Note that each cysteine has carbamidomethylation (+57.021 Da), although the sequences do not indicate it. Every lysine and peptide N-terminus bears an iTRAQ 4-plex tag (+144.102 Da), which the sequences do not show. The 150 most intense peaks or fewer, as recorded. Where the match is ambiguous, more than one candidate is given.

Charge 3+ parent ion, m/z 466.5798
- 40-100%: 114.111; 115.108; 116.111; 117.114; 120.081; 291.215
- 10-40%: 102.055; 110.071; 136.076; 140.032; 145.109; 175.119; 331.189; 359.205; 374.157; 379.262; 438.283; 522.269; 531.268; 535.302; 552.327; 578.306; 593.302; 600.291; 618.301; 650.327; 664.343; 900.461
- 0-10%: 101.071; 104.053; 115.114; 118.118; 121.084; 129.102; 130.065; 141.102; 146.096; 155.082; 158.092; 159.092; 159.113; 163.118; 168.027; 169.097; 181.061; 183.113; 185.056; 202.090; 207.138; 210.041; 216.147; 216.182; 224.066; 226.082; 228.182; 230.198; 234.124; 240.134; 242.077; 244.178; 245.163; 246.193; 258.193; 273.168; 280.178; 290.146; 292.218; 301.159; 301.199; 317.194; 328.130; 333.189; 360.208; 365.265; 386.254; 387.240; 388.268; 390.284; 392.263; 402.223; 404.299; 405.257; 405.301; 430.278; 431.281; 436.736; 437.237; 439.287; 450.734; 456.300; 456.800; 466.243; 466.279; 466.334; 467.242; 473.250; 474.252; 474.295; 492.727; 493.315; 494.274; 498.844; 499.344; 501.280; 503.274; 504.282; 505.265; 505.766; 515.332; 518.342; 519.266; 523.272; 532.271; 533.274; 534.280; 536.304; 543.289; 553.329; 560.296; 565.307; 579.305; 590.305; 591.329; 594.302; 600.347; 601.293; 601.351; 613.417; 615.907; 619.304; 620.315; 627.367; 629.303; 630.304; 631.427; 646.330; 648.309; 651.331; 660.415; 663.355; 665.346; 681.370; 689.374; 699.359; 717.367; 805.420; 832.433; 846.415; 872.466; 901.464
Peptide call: WAESVENFK
Conf.: very strong
Modified residues: only the fixed ones
Elemental formula: C59[13C]6H96N14[15N]2O18
Precursor mass error: -3.9 ppm
Bonds covered: 8 of 8
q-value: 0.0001
Protein: Dynein axonemal heavy chain 17 (Dnah17, Q69Z23)
Residues: 3322-3330
Organism: Mus musculus
Measured neutral mass: 1396.718 Da
Residues whose order the peaks leave open: none
Assigned peaks: reporter ion = 117.114, y1 = 291.215, reporter ion = 116.111, reporter ion = 114.111, reporter ion = 115.108, imm(F) = 120.081, cleaved tag = 145.109, b4-H2O = 600.291, b4 = 618.301, y2 = 438.283, b3 = 531.268, y3 = 552.327, b1 = 331.189, y3-NH3 = 535.302, imm(E) = 102.055, y4-NH3 = 664.343, y1 13C = 292.218, a3 = 503.274, b4-H2O 13C = 601.293, b3 13C = 532.271, b4 13C = 619.304, b2 = 402.223, b5-H2O = 699.359, y4-H2O = 663.355, y4 = 681.370, imm(W) = 159.092, y3 13C = 553.329, a4 = 590.305, y2 13C = 439.287, reporter ion 13C = 118.118, imm(F) 13C = 121.084, b5 = 717.367, a5 = 689.374, reporter ion = 115.114, a3 13C = 504.282, b6 = 846.415, y8(2+) = 534.280, y4-NH3 13C = 665.346, y3-NH3 13C = 536.304, b3 13C2 = 533.274

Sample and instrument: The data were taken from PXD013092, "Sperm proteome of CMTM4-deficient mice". Derived from Mus musculus. Conditions of this sample: material: sperm; itraq mix: Cmtm4 knockout and wild type. The proteins had been digested by trypsin. The spectra were recorded on Q Exactive.